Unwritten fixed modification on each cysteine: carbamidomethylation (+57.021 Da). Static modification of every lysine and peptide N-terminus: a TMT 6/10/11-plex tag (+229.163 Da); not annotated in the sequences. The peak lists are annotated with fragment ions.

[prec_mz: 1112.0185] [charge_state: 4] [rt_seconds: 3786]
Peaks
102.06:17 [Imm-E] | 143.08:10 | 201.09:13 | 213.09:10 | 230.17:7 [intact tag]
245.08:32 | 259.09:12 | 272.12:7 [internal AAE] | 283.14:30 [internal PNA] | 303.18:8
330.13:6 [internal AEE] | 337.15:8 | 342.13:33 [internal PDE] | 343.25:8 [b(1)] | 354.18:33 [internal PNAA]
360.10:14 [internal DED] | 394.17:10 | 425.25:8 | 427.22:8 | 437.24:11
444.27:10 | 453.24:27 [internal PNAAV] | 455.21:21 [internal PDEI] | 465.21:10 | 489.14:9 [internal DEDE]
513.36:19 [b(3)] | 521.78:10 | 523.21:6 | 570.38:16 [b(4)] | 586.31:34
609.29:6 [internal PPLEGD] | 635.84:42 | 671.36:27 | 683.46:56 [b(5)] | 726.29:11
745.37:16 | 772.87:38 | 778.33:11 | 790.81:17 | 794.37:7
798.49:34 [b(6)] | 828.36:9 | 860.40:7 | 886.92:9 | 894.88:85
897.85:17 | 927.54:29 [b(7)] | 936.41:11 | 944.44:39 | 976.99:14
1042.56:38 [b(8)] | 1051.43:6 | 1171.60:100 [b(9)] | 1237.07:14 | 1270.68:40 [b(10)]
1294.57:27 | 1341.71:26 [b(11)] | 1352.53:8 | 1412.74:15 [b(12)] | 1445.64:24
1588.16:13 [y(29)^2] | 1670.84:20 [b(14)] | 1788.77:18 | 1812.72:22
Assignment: LGLGIDEDEVAAEEPNAAVPDEIPPLEGDEDAS[+79.9663]RMEEVD (strong, 90%)
Theoretical neutral mass: 4443.9880 Da
Precursor error: +12.8 ppm
Cleavages seen: 12 of 38
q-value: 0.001
Residues whose order the peaks leave open: G2-L3, P15-D39

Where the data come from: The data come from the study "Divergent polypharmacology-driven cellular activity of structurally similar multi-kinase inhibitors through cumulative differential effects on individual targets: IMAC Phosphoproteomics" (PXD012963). Taxon: Homo sapiens. Sample conditions: strain: NCI-H1155; material: cells; health: lung cancer cell line; dose: 1 µM; time: 3 h; extract: IMAC phosphopeptide enrichment; tmt channels: DMSO vehicle, foretinib, cabozantinib (duplicates each). The proteins were cleaved with trypsin. Acquisition instrument: Q Exactive.